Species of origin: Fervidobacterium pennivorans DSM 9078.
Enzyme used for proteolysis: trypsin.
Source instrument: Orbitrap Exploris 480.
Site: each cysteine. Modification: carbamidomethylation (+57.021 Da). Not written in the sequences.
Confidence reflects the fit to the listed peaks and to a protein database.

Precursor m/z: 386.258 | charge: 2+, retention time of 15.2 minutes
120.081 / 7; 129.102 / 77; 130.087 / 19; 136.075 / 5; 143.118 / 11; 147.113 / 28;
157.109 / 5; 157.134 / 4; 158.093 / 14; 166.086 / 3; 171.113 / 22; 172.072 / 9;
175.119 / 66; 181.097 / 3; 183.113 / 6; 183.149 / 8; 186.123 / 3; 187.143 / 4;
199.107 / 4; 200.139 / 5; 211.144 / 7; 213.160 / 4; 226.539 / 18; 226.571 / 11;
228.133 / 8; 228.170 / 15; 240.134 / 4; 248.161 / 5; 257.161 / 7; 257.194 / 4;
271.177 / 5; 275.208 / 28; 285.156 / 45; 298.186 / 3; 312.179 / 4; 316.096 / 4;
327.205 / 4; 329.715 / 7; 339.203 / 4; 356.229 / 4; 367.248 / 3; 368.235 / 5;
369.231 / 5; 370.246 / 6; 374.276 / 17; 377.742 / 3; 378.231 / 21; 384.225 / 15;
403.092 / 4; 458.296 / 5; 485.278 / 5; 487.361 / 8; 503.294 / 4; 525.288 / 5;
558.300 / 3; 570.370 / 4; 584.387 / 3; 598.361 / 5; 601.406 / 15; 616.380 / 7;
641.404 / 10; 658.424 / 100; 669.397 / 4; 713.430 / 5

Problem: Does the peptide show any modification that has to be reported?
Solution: No modifications to list.

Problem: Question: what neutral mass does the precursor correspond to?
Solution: 770.501 Da [(m/z − 1.00728) × 2].

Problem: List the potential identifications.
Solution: IGNIVKK, probability 0.99

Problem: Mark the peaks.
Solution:
| m/z | ion |
|---|---|
| 147.113 | y1 |
| 275.208 | y2 |
| 374.276 | y3 |
| 487.361 | y4 |
| 601.406 | y5 |
| 658.424 | y6 |
| 329.715 | y6^2+ |
| 171.113 | b2 |
| 285.156 | b3 |
| 129.102 | y1-H2O |
| 130.087 | y1-NH3 |
| 641.404 | y6-NH3 |
| 143.118 | a2 |
| 257.161 | a3 |
| 377.742 | precursor-NH3^2+ |
| 172.072 | int GN |
| 200.139 | int NI-CO |
| 213.160 | int IV |
| 228.133 | int NI |
| 228.170 | int VK |
| 327.205 | int NIV |
| 384.225 | int GNIV |